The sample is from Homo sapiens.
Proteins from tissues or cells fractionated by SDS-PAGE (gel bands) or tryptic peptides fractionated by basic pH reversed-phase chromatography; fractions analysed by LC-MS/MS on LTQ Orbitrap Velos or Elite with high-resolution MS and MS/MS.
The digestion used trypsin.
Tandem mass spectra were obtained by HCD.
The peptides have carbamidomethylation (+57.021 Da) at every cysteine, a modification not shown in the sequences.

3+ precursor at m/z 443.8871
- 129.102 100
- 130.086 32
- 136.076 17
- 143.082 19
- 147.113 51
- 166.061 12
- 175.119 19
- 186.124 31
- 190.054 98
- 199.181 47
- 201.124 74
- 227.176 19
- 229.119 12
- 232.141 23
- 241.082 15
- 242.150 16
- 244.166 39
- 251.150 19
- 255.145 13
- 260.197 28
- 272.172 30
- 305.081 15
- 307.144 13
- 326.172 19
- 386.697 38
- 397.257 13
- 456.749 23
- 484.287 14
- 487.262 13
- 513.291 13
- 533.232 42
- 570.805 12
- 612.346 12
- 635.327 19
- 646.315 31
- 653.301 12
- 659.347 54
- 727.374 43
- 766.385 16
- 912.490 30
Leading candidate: [Acetyl]-M[Oxidation]DLGKDQSHLK (0.99)
PTMs: acetylation on the N-terminus and oxidation on M1; Mass error: +0.0 ppm; Matched intensity: 44%; Bond coverage: 9 of 10; Order taken from the database: G4-K5
Ion assignments:
129.10,y1-18
130.09,y1-17
147.11,y1
190.05,b1
241.08,b2-64
260.20,y2
305.08,b2
397.26,y3
456.75,y8^2+
484.29,y4
513.29,y9^2+
570.81,y10^2+
612.35,y5
727.37,y6
912.49,y8